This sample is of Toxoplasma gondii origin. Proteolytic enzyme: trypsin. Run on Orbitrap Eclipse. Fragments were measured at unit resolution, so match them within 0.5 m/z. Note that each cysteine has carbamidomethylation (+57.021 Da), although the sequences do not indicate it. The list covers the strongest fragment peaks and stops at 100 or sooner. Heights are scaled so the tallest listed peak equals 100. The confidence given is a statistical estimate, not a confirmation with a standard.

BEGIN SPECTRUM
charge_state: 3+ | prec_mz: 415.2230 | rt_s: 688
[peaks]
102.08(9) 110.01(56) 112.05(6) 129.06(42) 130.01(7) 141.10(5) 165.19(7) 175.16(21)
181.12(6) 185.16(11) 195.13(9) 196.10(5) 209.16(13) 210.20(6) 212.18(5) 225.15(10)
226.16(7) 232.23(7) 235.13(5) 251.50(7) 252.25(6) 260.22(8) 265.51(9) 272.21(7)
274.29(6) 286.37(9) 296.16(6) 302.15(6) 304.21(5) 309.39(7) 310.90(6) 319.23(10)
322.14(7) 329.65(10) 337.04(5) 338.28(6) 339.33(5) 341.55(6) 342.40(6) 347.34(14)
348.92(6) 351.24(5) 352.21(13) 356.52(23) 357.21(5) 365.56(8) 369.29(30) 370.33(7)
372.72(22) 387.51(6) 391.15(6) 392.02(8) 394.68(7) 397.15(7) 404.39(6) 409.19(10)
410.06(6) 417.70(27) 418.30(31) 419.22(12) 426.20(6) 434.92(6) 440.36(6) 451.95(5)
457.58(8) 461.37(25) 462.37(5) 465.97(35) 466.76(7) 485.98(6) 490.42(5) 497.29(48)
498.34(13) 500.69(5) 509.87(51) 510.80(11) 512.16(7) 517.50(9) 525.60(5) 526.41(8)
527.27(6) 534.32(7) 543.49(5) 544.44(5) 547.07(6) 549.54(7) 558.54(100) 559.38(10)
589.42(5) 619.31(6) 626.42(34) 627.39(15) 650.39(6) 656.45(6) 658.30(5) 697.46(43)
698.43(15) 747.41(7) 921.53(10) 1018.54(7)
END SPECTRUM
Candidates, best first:
- KPPSHAEGAPPR - 0.99
Mods: none | Error: +0.2 ppm | Share of listed intensity explained: 49% | Bond coverage: 11 of 11 | Protein: Peptidase, M28 family protein (TGME49_225850, S8F0T7) | Residues: 193-204 | Protein's organism: Toxoplasma gondii | Neutral mass: 1242.647 Da
What each peak is: 558.54 = y11++; 110.01 = immonium H; 509.87 = y10++; 497.29 = y5+; 697.46 = y7+; 626.42 = y6+; 369.29 = y3+; 417.70 = y8++; 461.37 = y9++; 372.72 = y11+++; 175.16 = y1+; 627.39 = y6+ 13C; 698.43 = y7+ 13C; 352.21 = y3-NH3+; 498.34 = y5+ 13C; 209.16 = b2-NH3+; 185.16 = y3++; 921.53 = y9+; 526.41 = b11-H2O++; 272.21 = y2+; 370.33 = y3+ 13C; 1018.54 = y10+; 747.41 = b7+; 440.36 = y4+